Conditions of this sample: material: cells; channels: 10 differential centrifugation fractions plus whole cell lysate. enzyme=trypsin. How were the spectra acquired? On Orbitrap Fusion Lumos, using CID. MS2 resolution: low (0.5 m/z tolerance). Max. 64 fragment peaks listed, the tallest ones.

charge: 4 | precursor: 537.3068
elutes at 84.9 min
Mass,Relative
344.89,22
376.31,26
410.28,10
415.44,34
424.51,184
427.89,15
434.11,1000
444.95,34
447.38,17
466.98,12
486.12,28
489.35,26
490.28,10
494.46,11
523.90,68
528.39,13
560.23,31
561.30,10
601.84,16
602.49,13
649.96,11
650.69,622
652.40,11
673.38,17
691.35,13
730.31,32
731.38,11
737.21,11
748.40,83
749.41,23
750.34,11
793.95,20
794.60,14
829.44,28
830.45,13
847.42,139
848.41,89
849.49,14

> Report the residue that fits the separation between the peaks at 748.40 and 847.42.
With a residue mass of 99.07, valine (V) matches the gap of 99.02.

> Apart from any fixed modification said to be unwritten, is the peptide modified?
Yes (a TMT 6/10/11-plex tag on K19).

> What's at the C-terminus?
K = lysine.

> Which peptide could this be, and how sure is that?
1) ETYLALGVPGASVAEGVRK(tmt) (prob. 0.99)

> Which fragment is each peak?
344.89 y4 2+; 376.31 y1; 424.51 b8 2+; 434.11 y11 3+; 444.95 y6 2+; 486.12 y13 3+; 489.35 b4-H2O; 490.28 b4-H2O M+1; 523.90 y14 3+; 560.23 b5-H2O; 561.30 b5-H2O M+1; 650.69 y11 2+; 748.40 b7; 829.44 b8-H2O; 830.45 b8-H2O M+1; 847.42 b8; 848.41 b8 M+1

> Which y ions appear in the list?
y1, y4, y6, y11, y13 and y14.

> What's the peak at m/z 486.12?
m/z 486.12 represents y13 3+, namely the last 13 residues (GVPGASVAEGVRK), charge 3+.

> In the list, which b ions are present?
b7 and b8.

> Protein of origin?
Phycocyanin beta subunit (cpcB, B1X534), residues 115 to 133; the same sequence is also encoded elsewhere (other genes: 1).